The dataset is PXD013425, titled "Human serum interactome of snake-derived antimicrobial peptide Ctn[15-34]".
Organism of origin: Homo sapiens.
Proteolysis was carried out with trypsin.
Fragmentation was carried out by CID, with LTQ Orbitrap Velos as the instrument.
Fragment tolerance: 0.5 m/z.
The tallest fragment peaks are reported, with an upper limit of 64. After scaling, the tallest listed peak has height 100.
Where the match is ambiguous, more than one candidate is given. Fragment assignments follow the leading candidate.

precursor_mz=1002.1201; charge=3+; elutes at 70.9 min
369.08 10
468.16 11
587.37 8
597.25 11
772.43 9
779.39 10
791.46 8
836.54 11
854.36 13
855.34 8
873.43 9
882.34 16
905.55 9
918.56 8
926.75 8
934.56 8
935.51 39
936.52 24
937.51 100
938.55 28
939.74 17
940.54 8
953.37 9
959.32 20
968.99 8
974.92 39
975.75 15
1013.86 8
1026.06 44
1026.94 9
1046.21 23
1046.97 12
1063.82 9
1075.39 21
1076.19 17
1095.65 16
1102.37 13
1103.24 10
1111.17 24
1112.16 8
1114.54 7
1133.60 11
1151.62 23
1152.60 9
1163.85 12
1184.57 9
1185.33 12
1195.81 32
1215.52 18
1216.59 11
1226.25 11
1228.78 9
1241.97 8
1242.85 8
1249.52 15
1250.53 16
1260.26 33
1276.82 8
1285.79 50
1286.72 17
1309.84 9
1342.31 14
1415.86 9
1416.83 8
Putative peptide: unidentified
Observed mass: 3003.338 Da